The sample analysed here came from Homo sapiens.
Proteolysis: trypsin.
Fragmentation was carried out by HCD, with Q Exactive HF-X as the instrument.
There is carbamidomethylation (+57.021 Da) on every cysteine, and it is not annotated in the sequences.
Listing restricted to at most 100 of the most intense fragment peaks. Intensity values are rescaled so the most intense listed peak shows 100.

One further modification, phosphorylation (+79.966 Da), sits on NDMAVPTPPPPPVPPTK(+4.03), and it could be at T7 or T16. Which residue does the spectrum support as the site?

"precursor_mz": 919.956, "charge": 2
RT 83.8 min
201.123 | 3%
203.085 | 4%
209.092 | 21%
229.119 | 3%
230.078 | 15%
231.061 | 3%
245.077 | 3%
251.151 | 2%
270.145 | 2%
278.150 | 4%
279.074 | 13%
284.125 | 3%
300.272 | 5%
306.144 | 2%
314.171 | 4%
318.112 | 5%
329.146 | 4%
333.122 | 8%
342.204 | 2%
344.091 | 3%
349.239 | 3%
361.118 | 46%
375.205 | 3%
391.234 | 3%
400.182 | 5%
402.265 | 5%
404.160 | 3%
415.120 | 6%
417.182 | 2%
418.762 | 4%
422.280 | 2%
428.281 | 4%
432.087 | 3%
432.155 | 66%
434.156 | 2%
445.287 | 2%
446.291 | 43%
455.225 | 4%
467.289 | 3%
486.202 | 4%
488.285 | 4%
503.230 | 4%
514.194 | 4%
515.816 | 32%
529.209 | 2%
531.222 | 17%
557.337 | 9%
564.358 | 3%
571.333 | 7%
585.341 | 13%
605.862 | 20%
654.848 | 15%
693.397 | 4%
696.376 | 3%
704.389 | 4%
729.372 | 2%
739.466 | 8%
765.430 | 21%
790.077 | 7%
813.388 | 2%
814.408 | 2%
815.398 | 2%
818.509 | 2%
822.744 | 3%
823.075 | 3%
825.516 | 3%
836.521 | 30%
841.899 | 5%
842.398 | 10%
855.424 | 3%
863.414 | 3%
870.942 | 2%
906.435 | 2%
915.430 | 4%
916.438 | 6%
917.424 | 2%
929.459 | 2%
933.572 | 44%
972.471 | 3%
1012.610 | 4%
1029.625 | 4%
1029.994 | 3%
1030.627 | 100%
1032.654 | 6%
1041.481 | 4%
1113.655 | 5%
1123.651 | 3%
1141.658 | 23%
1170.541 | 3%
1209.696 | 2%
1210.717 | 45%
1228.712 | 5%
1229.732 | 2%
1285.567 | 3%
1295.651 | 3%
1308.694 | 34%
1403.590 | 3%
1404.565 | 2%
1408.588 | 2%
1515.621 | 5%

y4 at 446.291, y9 at 933.572 and y10 at 1030.627: consistent with T7, not with T16. So it is T7: NDMAVPT(+79.97)PPPPPVPPTK(+4.03).

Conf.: 0.99
Ions assigned: 203.085 [int(MA)], 230.078 [b2], 279.074 [int(PT(+79.97))], 318.112 [int(DMA)], 333.122 [a3], 344.091 [b3-NH3], 349.239 [y3], 361.118 [b3], 391.234 [int(PPPV)], 404.160 [a4], 417.182 [int(DMAV)], 418.762 [y8++], 428.281 [y4-H2O], 432.155 [b4], 446.291 [y4], 467.289 [y9++], 488.285 [int(PPPPV)], 503.230 [a5], 514.194 [b5-NH3], 515.816 [y10++], 531.222 [b5], 557.337 [y11-H3PO4++], 585.341 [int(PPPPPV)], 605.862 [y12-H3PO4++], 654.848 [y12++], 704.389 [y13++], 739.466 [y7], 818.509 [y8-H2O], 836.521 [y8], 933.572 [y9], 1012.610 [y10-H2O], 1030.627 [y10], 1113.655 [y11-H3PO4], 1210.717 [y12-H3PO4], 1295.651 [b13-H3PO4], 1308.694 [y12]